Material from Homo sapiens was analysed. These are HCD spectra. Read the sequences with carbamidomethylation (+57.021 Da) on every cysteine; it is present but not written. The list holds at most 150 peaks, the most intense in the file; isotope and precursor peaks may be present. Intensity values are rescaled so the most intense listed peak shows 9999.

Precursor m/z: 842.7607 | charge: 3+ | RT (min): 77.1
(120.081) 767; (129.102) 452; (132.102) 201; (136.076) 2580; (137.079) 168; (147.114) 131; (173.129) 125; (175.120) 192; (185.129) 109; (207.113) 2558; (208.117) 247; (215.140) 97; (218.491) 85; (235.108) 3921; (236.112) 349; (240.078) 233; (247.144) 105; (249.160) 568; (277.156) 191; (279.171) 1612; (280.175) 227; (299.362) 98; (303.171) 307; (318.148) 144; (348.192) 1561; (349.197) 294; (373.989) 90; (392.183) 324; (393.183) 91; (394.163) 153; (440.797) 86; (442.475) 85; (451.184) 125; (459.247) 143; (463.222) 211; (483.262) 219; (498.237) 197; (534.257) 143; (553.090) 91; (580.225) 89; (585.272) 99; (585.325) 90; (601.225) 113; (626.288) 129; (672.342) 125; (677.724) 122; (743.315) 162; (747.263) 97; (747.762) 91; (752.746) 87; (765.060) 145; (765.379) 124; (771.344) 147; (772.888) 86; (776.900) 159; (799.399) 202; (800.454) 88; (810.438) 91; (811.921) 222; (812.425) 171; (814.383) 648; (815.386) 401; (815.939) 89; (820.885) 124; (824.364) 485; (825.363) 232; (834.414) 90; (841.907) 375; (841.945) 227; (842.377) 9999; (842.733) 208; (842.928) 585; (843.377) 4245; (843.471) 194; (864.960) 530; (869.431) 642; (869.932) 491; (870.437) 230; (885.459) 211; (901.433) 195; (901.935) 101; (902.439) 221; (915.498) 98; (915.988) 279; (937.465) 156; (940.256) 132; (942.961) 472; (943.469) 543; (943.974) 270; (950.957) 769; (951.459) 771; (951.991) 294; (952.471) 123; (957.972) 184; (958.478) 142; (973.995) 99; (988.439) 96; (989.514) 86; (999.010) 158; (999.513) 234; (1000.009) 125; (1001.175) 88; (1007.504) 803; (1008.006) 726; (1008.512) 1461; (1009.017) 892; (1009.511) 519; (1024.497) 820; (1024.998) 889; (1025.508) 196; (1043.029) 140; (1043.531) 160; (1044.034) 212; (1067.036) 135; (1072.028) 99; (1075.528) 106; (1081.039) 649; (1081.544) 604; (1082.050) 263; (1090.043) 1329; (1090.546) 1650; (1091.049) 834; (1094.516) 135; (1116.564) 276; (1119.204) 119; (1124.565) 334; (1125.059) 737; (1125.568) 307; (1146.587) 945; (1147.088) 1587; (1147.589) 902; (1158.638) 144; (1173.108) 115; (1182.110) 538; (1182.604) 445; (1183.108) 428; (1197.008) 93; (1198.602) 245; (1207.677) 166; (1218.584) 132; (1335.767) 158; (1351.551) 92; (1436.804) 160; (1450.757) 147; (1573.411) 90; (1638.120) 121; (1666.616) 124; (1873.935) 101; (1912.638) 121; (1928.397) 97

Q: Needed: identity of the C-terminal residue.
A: Leucine or isoleucine, L/I.

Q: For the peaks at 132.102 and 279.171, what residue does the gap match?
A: Gap: 147.069 | Match: phenylalanine (F) | Residue mass: 147.068

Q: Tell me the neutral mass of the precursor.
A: Multiplying (m/z − 1.00728) by 3 gives a neutral mass of 2525.260 Da.

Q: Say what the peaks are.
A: 132.102 is y1 | 279.171 is y2 | 1207.677 is y10 | 1335.767 is y11 | 1436.804 is y12 | 864.960 is y14++ | 915.498 is y15++ | 1008.512 is y17++ | 1090.043 is y18++ | 1146.587 is y19++ | 1182.110 is y20++ | 235.108 is b2 | 348.192 is b3 | 626.288 is b5 | 1124.565 is b19++ | 999.513 is y17-H2O++ | 1081.039 is y18-H2O++ | 1173.108 is y20-H2O++ | 207.113 is a2 | 185.129 is int(AL) | 247.144 is int(VF) | 249.160 is int(LY-CO) | 277.156 is int(LY) | 392.183 is int(LYD) | 394.163 is int(TYE) | 451.184 is int(YDAT) | 463.222 is int(ALYD) | 120.081 is immonium F | 136.076 is immonium Y | 137.079 is immonium Y iso1 | 208.117 is a2 iso1 | 236.112 is b2 iso1 | 280.175 is y2 iso1 | 349.197 is b3 iso1 | 393.183 is int(LYD) iso1 | 1000.009 is y17-H2O++ iso1 | 1009.017 is y17++ iso1 | 1009.511 is y17++ iso2 | 1081.544 is y18-H2O++ iso1 | 1082.050 is y18-H2O++ iso2 | 1090.546 is y18++ iso1 | 1091.049 is y18++ iso2 | 1125.059 is b19++ iso1 | 1125.568 is b19++ iso2 | 1147.088 is y19++ iso1 | 1147.589 is y19++ iso2 | 1182.604 is y20++ iso1 | 1183.108 is y20++ iso2

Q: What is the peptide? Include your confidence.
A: YALYDATYETKESKKEDLVFI (99%)

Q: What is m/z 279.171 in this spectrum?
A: The peak at m/z 279.171 is the ion y2, which here means the last 2 residues (FI), charge 1+.

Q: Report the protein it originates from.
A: Cofilin-1 (CFL1, P23528), residues 82 to 102 (shared; other genes: 1).

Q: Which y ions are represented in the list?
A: y1, y2, y10, y11, y12, y14, y15, y17, y18, y19 and y20.